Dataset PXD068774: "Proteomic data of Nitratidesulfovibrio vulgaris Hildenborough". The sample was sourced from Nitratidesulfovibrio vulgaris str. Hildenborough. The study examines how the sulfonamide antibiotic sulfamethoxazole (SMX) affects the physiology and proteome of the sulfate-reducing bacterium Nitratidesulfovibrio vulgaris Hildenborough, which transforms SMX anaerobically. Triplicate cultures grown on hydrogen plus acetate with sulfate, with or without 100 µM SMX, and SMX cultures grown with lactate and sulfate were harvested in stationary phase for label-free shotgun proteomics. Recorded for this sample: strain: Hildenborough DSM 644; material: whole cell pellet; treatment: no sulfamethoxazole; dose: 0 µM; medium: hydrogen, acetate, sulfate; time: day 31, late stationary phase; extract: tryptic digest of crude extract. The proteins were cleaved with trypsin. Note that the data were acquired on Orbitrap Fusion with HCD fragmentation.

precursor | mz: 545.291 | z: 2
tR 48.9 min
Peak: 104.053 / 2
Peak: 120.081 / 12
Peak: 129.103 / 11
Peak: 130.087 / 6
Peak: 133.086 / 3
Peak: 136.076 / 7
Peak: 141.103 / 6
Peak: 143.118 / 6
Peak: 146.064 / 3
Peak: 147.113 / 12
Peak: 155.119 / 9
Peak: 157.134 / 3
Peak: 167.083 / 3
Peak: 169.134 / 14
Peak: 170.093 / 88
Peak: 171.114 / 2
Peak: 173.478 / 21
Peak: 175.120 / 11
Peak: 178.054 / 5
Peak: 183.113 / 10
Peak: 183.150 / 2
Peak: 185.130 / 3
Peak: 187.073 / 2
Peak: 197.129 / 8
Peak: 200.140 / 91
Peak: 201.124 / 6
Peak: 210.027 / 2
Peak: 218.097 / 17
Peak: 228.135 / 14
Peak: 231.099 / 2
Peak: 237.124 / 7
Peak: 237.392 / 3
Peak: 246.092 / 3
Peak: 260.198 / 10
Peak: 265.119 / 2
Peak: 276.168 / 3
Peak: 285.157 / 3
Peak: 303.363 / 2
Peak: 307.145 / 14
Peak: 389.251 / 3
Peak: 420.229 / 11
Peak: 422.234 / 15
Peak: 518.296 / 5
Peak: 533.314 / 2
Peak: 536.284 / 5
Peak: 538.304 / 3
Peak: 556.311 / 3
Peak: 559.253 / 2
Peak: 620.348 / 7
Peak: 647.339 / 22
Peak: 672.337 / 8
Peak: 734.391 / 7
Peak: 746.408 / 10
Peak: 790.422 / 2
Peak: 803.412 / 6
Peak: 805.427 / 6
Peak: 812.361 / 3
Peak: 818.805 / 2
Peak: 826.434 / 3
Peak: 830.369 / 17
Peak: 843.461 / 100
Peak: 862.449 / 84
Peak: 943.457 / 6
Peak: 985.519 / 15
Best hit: NIGANSLLC(+57.02)K (confidence 99%)
PTMs: carbamidomethylation on C9; Formula: C45H80N14O15S; Monoisotopic mass: 1088.5648 Da; Explained intensity: 36%; Bonds covered: 8 of 9; Source protein: HDIG domain protein (DVU_1882, Q72AV8); Precursor neutral mass: 1088.567 Da; Stretches of unproven order: N1-I2
What each peak is:
y1 +K: 147.113
y2 +C(+57.02): 307.145
y3 +L: 420.229
y4 +L: 533.314
y5 +S: 620.348
y6 +N: 734.391
y7 +A: 805.427
y8 +G: 862.449
b2 +NI: 228.135
b3 +G: 285.157
y1-18: 129.103
y1-17: 130.087
a2: 200.140
precursor-18(2+): 536.284